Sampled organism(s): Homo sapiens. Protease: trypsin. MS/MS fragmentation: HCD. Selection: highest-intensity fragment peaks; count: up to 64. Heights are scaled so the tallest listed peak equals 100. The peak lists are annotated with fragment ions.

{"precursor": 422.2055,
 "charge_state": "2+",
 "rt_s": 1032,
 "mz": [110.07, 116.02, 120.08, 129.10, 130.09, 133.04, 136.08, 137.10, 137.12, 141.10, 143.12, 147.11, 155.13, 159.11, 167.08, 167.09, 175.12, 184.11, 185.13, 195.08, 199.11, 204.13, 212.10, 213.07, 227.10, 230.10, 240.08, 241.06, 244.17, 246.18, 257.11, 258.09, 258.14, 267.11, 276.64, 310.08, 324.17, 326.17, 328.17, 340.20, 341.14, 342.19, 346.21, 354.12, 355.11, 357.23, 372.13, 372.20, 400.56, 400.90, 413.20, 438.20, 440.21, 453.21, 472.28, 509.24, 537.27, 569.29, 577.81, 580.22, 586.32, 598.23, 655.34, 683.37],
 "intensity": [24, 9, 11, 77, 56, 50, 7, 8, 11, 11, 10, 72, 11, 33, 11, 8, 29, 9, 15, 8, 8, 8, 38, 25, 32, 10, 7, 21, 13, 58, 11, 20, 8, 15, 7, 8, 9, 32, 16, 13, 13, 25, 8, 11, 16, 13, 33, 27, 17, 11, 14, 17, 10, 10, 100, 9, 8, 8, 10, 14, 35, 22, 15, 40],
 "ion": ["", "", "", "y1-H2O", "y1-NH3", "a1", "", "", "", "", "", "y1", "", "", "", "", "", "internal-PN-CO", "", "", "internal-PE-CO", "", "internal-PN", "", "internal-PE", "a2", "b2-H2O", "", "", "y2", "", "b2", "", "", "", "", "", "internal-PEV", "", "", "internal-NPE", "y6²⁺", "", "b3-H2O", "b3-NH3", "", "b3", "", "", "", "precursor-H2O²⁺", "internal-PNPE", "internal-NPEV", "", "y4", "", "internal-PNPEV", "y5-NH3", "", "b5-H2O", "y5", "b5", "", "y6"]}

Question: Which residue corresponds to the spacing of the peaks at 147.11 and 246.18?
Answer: Taking the difference yields 99.07, in agreement with valine (V), residue mass 99.07.

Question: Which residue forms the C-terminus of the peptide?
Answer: It is lysine (K).

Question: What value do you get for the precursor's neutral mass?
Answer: The value is 842.396 Da, the product of (m/z − 1.00728) and 2.

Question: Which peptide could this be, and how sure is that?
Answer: C[Carbamidomethyl]PNPEVK
Assignment confidence: 98%
Next best: n/a

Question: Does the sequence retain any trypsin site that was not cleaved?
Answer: Zero missed sites.

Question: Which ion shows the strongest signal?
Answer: The peak at m/z 472.28 is the ion y4, which here means the last 4 residues (PEVK), charge 1+.